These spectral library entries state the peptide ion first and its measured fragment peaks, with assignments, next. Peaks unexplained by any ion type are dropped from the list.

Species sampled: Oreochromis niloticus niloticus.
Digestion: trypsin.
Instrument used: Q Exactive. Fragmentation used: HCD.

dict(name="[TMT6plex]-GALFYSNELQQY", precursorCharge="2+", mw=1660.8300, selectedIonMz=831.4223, mz_array=[101.071, 102.055, 120.081, 136.076, 182.081, 202.082, 226.082, 230.170, 242.149, 244.092, 257.124, 287.191, 292.129, 293.113, 310.139, 330.233, 331.125, 358.228, 420.187, 421.167, 443.318, 471.313, 590.386, 618.381, 753.448, 781.444, 850.465, 868.475, 964.508, 982.517, 1083.566, 1111.561, 1196.649, 1224.647, 1352.706], intensity_array=[342, 183, 490, 899, 373, 119, 105, 619, 148, 163, 130, 88, 677, 491, 112, 113, 118, 327, 163, 46, 137, 673, 153, 1000, 128, 450, 124, 253, 53, 254, 161, 477, 48, 131, 56], assignment=["immonium Q", "immonium E", "immonium F", "immonium Y", "y1", "internal-SN", "internal-NE-H2O", "intact tag", "internal-LQ", "internal-NE", "internal-QQ", "b1", "y2-H2O", "y2-NH3", "y2", "a2", "internal-SNE", "b2", "y3-H2O", "y3-NH3", "a3", "b3", "a4", "b4", "a5", "b5", "b6-H2O", "b6", "b7-H2O", "b7", "a8", "b8", "a9", "b9", "b10"])
Reliability: 99%

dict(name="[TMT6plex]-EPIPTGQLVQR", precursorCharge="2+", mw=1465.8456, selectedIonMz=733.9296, mz_array=[101.071, 112.087, 158.092, 175.119, 186.087, 230.170, 286.150, 303.177, 331.217, 359.213, 384.188, 449.758, 456.265, 497.271, 541.354, 569.348, 596.340, 700.408, 724.924, 725.423, 801.459, 898.510, 952.528, 1011.591, 1065.612, 1108.646], intensity_array=[93, 45, 39, 345, 38, 1000, 96, 38, 578, 889, 116, 58, 186, 50, 145, 319, 61, 44, 40, 45, 35, 387, 121, 36, 44, 723], assignment=["immonium Q", "immonium R-NH3", "y1-NH3", "y1", "internal-GQ", "intact tag", "y2-NH3", "y2", "a1", "b1", "internal-PTGQ", "y8^2", "b2", "internal-PTGQL", "a3", "b3", "internal-PTGQLV", "y6", "precursor-H2O^2", "precursor-NH3^2", "y7", "y8", "b7", "y9", "b8", "y10"])
Reliability: 99%

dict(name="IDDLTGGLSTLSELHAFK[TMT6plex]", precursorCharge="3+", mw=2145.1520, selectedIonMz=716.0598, mz_array=[110.071, 143.118, 159.076, 171.076, 171.113, 187.144, 189.087, 197.128, 201.123, 209.103, 215.139, 216.098, 217.082, 228.134, 229.118, 230.170, 231.061, 251.150, 272.160, 284.160, 302.171, 312.155, 315.166, 316.150, 326.134, 329.181, 330.166, 344.145, 366.223, 376.275, 380.193, 445.192, 523.344, 530.802, 587.344, 594.381, 637.868, 681.387, 731.440, 766.437, 794.947, 844.524, 845.469, 973.565, 1060.597, 1173.680, 1274.731, 1361.762], intensity_array=[324, 62, 80, 61, 46, 121, 37, 66, 474, 76, 129, 186, 39, 74, 399, 212, 111, 52, 46, 146, 36, 89, 36, 45, 42, 72, 106, 1000, 202, 382, 58, 81, 590, 90, 52, 690, 45, 100, 563, 52, 116, 196, 70, 85, 260, 78, 61, 61], assignment=["immonium H", "internal-GL-CO", "internal-TG", "internal-ST-H2O", "internal-GL", "internal-LT-CO", "internal-ST", "internal-LT-H2O", "a2", "internal-HA", "internal-LT", "internal-TGG", "internal-SE", "internal-GGL", "b2", "intact tag", "internal-DD", "internal-LH", "internal-LTG", "internal-LST-H2O", "internal-LST", "internal-DLT-H2O", "internal-GGLS", "a3", "b3-H2O", "internal-LTGG", "internal-DLT", "b3", "y4^2", "y1", "internal-ELH", "internal-DDLT", "y2", "y7^2", "y8^2", "y3", "y9^2", "y10^2", "y4", "y12^2", "y13^2", "y5", "y14^2", "y6", "y7", "y8", "y9", "y10"])
Reliability: 99%

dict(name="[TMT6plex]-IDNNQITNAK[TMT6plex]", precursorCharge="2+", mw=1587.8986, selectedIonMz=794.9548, mz_array=[230.170, 315.259, 343.254, 376.275, 447.312, 458.281, 561.356, 572.322, 662.405, 686.368, 775.488, 785.948, 786.443, 814.424, 927.504, 1131.627, 1142.589, 1246.653], intensity_array=[1000, 84, 129, 502, 190, 180, 23, 22, 83, 25, 22, 27, 173, 91, 66, 34, 22, 68], assignment=["intact tag", "a1", "b1", "y1", "y2", "b2", "y3", "b3", "y4", "b4", "y5", "precursor-H2O^2", "precursor-NH3^2", "b5", "b6", "y8", "b8", "y9"])
Reliability: 99%

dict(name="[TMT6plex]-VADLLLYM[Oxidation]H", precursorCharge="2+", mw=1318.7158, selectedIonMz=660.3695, mz_array=[104.053, 110.072, 136.076, 156.077, 230.171, 239.114, 285.102, 301.244, 303.113, 311.107, 329.239, 400.277, 402.178, 466.178, 515.264, 515.304, 600.395, 628.390, 713.478, 741.473, 826.563, 854.557, 989.629, 1017.620, 1100.660], intensity_array=[25, 806, 513, 1000, 330, 265, 103, 68, 128, 18, 99, 48, 79, 40, 27, 419, 23, 416, 57, 613, 35, 398, 44, 91, 46], assignment=["immonium M", "immonium H", "immonium Y", "y1", "intact tag", "y2-CH4SO", "y2-H2O", "a1", "y2", "internal-YM[Oxidation]", "b1", "b2", "y3-CH4SO", "y3", "y4-CH4SO", "b3", "a4", "b4", "a5", "b5", "a6", "b6", "a7", "b7", "b8-CH4SO"])
Reliability: 99%